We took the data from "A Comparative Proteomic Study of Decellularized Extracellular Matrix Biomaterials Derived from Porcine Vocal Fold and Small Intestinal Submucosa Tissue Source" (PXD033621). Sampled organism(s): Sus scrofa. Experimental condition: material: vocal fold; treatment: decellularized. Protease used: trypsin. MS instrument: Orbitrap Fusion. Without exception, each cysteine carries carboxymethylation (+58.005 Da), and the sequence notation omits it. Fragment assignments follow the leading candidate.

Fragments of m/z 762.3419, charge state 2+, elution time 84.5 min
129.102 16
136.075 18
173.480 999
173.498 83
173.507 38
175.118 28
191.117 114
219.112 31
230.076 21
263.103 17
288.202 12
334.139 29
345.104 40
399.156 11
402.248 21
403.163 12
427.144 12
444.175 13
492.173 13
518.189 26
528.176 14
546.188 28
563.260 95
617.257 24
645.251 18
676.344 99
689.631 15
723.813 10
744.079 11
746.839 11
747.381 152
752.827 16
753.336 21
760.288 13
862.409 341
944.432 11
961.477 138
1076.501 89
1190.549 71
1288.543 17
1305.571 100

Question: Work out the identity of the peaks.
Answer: y1 (175.12), y2 (288.20), y3 (402.25), y4 (563.26), y5 (676.34), y6 (747.38), y7 (862.41), y8 (961.48), y9 (1076.50), y10 (1190.55), y11 (1305.57), b2 (219.11), b3 (334.14), y11-NH3 (1288.54), b5-NH3 (546.19), b6-NH3 (645.25), a2 (191.12), precursor-H2O^2 (753.34), int. DN (230.08), int. FD (263.10), int. DND (345.10), int. DNDV (444.18), int. FDND (492.17)

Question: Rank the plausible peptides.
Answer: AFDNDVDALCNLR [99%]

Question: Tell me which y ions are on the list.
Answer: y1, y2, y3, y4, y5, y6, y7, y8, y9, y10 and y11.

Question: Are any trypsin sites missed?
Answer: No missed sites.

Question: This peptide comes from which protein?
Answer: Propionyl-CoA carboxylase beta chain, mitochondrial (PCCB, P79384), residues 260 to 272 (shared; other genes: 15).